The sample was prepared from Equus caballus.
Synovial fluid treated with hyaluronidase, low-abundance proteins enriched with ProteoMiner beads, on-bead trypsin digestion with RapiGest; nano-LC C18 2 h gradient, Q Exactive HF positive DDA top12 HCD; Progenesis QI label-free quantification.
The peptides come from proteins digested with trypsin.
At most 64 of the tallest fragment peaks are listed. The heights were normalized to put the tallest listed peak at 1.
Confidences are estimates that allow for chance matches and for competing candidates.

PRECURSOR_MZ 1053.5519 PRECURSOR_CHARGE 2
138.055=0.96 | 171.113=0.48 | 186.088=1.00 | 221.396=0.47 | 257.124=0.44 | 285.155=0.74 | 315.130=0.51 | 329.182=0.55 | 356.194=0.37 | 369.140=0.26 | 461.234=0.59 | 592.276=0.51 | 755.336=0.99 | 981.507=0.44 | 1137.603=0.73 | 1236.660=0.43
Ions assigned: [(461.23, "y4"), (592.28, "y5 +M"), (755.34, "y6 +Y"), (981.51, "y8 +LI"), (1137.60, "y10 +GV"), (1236.66, "y11 +V"), (171.11, "b2 +VA"), (285.16, "b3 +N"), (356.19, "b4 +A"), (329.18, "y3-NH3"), (186.09, "int(AN)"), (257.12, "int(ANA)"), (315.13, "int(NAE)")]
Call: VANAESLNAVGVLIYMDQAK, probability 90%
Modified residues: none
Elemental formula: C92H152N24O30S
Error: +3.1 ppm
Explained intensity: 82%
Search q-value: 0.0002
Protein: Transferrin receptor protein 1 (TFRC, Q2V905)
Residues: 275-294
Species: Equus caballus
Residues whose order the peaks leave open: V1-A2, E5-A9, G11-V12, D17-K20